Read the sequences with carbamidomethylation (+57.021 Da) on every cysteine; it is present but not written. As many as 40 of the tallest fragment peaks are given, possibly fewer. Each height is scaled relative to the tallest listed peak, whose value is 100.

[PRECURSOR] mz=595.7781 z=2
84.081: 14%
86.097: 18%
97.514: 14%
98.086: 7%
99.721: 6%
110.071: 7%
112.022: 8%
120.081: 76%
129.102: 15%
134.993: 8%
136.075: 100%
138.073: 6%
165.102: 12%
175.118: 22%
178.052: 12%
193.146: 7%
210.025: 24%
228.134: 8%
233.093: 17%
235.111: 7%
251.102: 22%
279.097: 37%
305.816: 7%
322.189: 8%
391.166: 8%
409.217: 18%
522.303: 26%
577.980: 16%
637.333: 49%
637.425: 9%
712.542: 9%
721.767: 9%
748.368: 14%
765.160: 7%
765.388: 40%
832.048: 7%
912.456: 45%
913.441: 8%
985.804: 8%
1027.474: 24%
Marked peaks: 175.118: y_1 +R | 322.189: y_2 +F | 409.217: y_3 +S | 522.303: y_4 +L | 637.333: y_5 +D | 765.388: y_6 +Q | 912.456: y_7 +F | 1027.474: y_8 +D | 279.097: b_2 +YD | 748.368: y_6-NH3 | 251.102: a_2 | 86.097: L/I immonium | 120.081: F immonium | 136.075: Y immonium
Peptide call: YDFQDLSFR, secure, 99%
Formula: C55H75N13O17
Monoisotopic mass: 1189.5404 Da
Precursor error: +1.1 ppm
Backbone bonds with an ion: 8 of 8
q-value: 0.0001
Precursor neutral mass: 1189.542 Da
Order not shown by the fragments: none

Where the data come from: Species listed for the study: Leishmania tarentolae and Trypanosoma cruzi cruzi. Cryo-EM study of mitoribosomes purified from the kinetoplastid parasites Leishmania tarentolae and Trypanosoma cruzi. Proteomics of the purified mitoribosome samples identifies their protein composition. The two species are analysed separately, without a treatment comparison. Digestion enzyme: trypsin. Spectra from Q Exactive.